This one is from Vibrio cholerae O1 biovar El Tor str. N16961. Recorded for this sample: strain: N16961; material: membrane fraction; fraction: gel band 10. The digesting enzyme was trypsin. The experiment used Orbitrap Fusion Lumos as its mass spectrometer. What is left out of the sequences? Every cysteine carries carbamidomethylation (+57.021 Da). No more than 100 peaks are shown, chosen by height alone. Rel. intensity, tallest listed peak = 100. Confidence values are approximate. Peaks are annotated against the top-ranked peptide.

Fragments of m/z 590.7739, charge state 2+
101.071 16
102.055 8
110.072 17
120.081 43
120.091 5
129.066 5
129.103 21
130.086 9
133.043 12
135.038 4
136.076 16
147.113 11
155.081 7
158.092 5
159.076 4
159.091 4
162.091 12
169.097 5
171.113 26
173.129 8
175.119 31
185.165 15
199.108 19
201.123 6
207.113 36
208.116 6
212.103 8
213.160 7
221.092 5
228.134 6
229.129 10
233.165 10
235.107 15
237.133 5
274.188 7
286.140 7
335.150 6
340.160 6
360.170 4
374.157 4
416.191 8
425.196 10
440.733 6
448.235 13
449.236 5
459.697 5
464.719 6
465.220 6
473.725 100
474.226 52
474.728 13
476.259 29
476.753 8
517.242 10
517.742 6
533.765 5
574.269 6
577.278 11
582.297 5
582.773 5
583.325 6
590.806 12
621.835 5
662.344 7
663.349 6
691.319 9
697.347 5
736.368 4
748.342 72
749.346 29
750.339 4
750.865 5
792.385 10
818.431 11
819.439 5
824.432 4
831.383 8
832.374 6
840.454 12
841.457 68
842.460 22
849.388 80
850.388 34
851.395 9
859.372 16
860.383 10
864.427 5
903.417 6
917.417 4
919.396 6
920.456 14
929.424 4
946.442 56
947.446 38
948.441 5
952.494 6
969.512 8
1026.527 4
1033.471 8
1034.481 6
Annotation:
175.12  y1 +R
335.15  y2 +C
448.24  y3 +L
577.28  y4 +E
691.32  y5 +N
748.34  y6 +G
849.39  y7 +T
425.20  y7 2+
946.44  y8 +P
473.73  y8 2+
1033.47  y9 +S
517.24  y9 2+
235.11  b2 +FS
158.09  y1-NH3
831.38  y7-H2O
416.19  y7-H2O 2+
929.42  y8-NH3
464.72  y8-H2O 2+
207.11  a2
159.08  int(TG)
171.11  int(PT-CO)
199.11  int(PT)
286.14  int(SPT)
102.06  immonium E
120.08  immonium F
133.04  immonium C(cam)
208.12  a2 isotope
449.24  y3 isotope
465.22  y8-H2O 2+ isotope
474.23  y8 2+ isotope
474.73  y8 2+ 2nd isotope
517.74  y9 2+ isotope
749.35  y6 isotope
850.39  y7 isotope
851.40  y7 2nd isotope
947.45  y8 isotope
948.44  y8 2nd isotope
1034.48  y9 isotope
Best candidate: FSPTGNELCR
Chance of being right: 0.99
Modifications: only the fixed ones
Bonds covered: 9 of 9
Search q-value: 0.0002
Source protein: TIGR03899 family protein (VC_2557, Q9KP22)
Protein's organism: Vibrio cholerae
Order not fixed by the main ion series: none